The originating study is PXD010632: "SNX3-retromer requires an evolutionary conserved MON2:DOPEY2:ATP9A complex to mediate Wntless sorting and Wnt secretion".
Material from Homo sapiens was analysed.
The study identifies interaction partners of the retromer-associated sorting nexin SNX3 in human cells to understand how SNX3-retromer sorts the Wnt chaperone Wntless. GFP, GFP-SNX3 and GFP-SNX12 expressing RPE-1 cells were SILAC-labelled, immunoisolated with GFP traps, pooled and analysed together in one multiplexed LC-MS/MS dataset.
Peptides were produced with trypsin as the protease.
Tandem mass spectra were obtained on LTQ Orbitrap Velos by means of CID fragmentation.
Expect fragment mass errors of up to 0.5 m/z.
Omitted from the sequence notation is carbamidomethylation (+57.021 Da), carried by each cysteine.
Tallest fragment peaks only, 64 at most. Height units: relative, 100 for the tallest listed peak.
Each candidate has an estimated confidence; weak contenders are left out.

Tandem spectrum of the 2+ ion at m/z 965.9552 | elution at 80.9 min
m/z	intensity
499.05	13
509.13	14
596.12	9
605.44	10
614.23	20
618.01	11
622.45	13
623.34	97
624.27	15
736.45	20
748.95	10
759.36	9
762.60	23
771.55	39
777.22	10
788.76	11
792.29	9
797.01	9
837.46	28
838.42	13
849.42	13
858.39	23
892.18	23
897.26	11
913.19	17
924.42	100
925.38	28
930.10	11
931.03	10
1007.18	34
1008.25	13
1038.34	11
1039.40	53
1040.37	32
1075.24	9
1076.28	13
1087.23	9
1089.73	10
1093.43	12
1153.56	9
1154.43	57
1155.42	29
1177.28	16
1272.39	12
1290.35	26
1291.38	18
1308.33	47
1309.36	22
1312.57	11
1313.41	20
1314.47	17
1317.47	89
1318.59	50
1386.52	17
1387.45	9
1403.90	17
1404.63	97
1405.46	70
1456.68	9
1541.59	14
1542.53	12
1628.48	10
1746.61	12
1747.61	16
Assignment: SQSSHSYDDSTLPLIDR(+10)
How sure: 0.99
Elemental formula: C74[13C]6H125N19[15N]4O32 | Error: +0.8 ppm | Intensity explained: 73% | Bond coverage: 12 of 16 | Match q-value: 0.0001 | Protein match: Catenin delta-1 (CTNND1, O60716) | Residues: 859-875 | Organism: Homo sapiens | Measured neutral mass: 1929.896 Da | Order not fixed by the main ion series: S1-Q2, P13-D16
What each peak is: 499.05 is a(5), 509.13 is b(5)-H2O or y(4)-NH3, 596.12 is b(6)-H2O, 614.23 is b(6), 623.34 is y(5), 624.27 is y(5) isotope, 736.45 is y(6), 771.55 is y(13)(2+), 777.22 is b(7), 837.46 is y(7), 838.42 is y(7) isotope, 858.39 is y(15)(2+), 892.18 is b(8), 924.42 is y(8), 925.38 is y(8) isotope, 1007.18 is b(9), 1008.25 is b(9) isotope, 1039.40 is y(9), 1040.37 is y(9) isotope, 1076.28 is b(10)-H2O, 1154.43 is y(10), 1155.42 is y(10) isotope, 1177.28 is b(11)-H2O, 1290.35 is b(12)-H2O, 1308.33 is b(12), 1309.36 is b(12) isotope, 1317.47 is y(11), 1318.59 is y(11) isotope, 1386.52 is y(12)-H2O, 1404.63 is y(12), 1541.59 is y(13), 1542.53 is y(13) isotope, 1628.48 is y(14), 1746.61 is b(16), 1747.61 is b(16) isotope